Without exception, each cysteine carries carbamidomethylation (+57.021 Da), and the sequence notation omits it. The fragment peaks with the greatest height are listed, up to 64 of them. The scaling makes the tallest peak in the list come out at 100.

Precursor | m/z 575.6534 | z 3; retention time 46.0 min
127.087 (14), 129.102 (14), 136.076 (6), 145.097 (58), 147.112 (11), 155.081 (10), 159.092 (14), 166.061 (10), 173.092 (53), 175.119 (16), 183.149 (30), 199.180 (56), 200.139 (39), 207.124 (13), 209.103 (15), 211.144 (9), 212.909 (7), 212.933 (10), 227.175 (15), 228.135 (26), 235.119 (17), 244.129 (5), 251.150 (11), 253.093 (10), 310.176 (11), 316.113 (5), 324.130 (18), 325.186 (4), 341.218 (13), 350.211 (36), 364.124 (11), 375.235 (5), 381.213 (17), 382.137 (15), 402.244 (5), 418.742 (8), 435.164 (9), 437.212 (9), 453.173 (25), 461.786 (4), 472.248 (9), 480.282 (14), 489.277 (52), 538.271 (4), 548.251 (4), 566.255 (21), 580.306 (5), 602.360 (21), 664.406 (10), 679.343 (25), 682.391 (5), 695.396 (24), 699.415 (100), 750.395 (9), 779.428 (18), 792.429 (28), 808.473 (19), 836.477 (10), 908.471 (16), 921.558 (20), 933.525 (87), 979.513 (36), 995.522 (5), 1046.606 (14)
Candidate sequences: {"LLEDHALPHPINVTR": "almost certain, 99%"}
Molecular formula: C77H125N23O22 | Intensity explained: 47% | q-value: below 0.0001 | Neutral mass: 1723.938 Da | Stretches of unproven order: E3-A6, V13-T14
Peak assignments:
127.087 14 none
129.102 14 none
136.076 6 none
145.097 58 none
147.112 11 none
155.081 10 none
159.092 14 none
166.061 10 none
173.092 53 none
175.119 16 y1
183.149 30 none
199.180 56 a2
200.139 39 none
207.124 13 none
209.103 15 none
211.144 9 none
212.909 7 none
212.933 10 none
227.175 15 b2
228.135 26 none
235.119 17 none
244.129 5 none
251.150 11 none
253.093 10 none
310.176 11 none
316.113 5 none
324.130 18 internal-DHA
325.186 4 internal-PIN
341.218 13 none
350.211 36 y6++
364.124 11 internal-EDH-H2O
375.235 5 y3
381.213 17 none
382.137 15 internal-EDH
402.244 5 none
418.742 8 y7++
435.164 9 none
437.212 9 internal-DHAL
453.173 25 internal-EDHA
461.786 4 none
472.248 9 y4-NH3
480.282 14 none
489.277 52 y4
538.271 4 none
548.251 4 none
566.255 21 none
580.306 5 none
602.360 21 y5
664.406 10 none
679.343 25 b6
682.391 5 y6-NH3
695.396 24 none
699.415 100 y6
750.395 9 none
779.428 18 none
792.429 28 b7
808.473 19 none
836.477 10 y7
908.471 16 none
921.558 20 none
933.525 87 y8
979.513 36 none
995.522 5 none
1046.606 14 y9
Further peaks fit a co-eluting peptide: TAAEDALVAYK/2 at m/z 576.30, with y1 147.11, b2 173.09, b3 244.13, y2 310.18, y3 381.21, y4 480.28, y6 664.41, y7 779.43, y8 908.47, y9 979.51

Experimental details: Organism(s): Dreissena polymorpha. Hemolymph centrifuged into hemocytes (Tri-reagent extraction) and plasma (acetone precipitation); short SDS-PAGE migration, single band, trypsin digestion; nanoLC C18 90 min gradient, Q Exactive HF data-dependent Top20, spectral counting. Cleaved with trypsin. Run on Q Exactive HF.